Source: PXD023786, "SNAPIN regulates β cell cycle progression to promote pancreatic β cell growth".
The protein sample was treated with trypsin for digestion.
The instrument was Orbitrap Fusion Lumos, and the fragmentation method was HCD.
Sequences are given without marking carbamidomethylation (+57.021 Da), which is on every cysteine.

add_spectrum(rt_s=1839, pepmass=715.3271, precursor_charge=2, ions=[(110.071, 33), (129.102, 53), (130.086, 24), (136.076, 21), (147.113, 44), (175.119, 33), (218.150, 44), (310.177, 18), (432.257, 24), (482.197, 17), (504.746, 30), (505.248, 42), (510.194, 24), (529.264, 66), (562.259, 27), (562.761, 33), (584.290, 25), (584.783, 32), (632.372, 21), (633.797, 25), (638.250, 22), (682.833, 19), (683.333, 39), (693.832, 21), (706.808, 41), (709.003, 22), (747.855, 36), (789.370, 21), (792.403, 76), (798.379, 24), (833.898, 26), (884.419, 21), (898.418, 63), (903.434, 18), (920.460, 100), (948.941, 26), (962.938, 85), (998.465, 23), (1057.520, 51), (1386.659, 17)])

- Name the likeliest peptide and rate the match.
  DEQHQCSLGSLR
Chance of being right: 0.99
Could also be: nothing close

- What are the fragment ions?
  H immonium 110.071 | y1 175.119 | y4 432.257 | a4 482.197 | b4 510.194 | y9²⁺ 529.264 | y10-H2O²⁺ 584.290 | y10-NH3²⁺ 584.783 | y6 632.372 | b5 638.250 | prec-NH3²⁺ 706.808 | y7 792.403 | y8-NH3 903.434 | y8 920.460 | y9 1057.520

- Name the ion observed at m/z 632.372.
  Peak m/z 632.372 -> y6: the last 6 residues (SLGSLR), charge 1+.

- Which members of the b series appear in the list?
  b4 and b5.

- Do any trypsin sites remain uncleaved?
  No missed sites.